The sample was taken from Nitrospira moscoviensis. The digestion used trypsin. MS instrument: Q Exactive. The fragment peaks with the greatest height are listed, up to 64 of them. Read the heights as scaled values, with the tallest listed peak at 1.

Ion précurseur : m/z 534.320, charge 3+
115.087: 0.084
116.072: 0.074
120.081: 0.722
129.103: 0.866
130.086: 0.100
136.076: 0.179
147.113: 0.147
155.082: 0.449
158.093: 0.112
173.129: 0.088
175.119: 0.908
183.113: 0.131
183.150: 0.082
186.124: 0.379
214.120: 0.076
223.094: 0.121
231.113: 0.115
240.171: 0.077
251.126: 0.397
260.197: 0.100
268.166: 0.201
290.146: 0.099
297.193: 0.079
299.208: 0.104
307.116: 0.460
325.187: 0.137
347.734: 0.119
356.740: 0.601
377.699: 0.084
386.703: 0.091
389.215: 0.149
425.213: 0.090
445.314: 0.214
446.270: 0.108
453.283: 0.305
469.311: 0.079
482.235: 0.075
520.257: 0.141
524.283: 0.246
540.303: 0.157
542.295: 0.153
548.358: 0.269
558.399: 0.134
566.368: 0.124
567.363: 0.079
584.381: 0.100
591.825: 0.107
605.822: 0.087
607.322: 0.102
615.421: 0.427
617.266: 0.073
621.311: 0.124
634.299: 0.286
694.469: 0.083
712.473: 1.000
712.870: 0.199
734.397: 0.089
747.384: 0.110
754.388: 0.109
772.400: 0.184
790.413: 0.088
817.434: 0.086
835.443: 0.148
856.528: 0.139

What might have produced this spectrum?
EAKNVFTVPGIGKLK 0.99

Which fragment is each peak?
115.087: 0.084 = ?
116.072: 0.074 = ?
120.081: 0.722 = immonium F
129.103: 0.866 = y1-H2O
130.086: 0.100 = y1-NH3
136.076: 0.179 = ?
147.113: 0.147 = y1
155.082: 0.449 = ?
158.093: 0.112 = ?
173.129: 0.088 = ?
175.119: 0.908 = ?
183.113: 0.131 = ?
183.150: 0.082 = ?
186.124: 0.379 = ?
214.120: 0.076 = ?
223.094: 0.121 = ?
231.113: 0.115 = ?
240.171: 0.077 = ?
251.126: 0.397 = ?
260.197: 0.100 = y2
268.166: 0.201 = int PGI
290.146: 0.099 = ?
297.193: 0.079 = ?
299.208: 0.104 = int IGK
307.116: 0.460 = ?
325.187: 0.137 = int PGIG
347.734: 0.119 = ?
356.740: 0.601 = y7²⁺
377.699: 0.084 = ?
386.703: 0.091 = b7-H2O²⁺
389.215: 0.149 = ?
425.213: 0.090 = b4-H2O
445.314: 0.214 = y4
446.270: 0.108 = ?
453.283: 0.305 = int PGIGK
469.311: 0.079 = ?
482.235: 0.075 = ?
520.257: 0.141 = ?
524.283: 0.246 = b5-H2O
540.303: 0.157 = ?
542.295: 0.153 = b5
548.358: 0.269 = ?
558.399: 0.134 = y5
566.368: 0.124 = int PGIGKL
567.363: 0.079 = ?
584.381: 0.100 = ?
591.825: 0.107 = ?
605.822: 0.087 = ?
607.322: 0.102 = ?
615.421: 0.427 = y6
617.266: 0.073 = ?
621.311: 0.124 = ?
634.299: 0.286 = ?
694.469: 0.083 = ?
712.473: 1.000 = y7
712.870: 0.199 = ?
734.397: 0.089 = ?
747.384: 0.110 = ?
754.388: 0.109 = ?
772.400: 0.184 = b7-H2O
790.413: 0.088 = b7
817.434: 0.086 = ?
835.443: 0.148 = ?
856.528: 0.139 = ?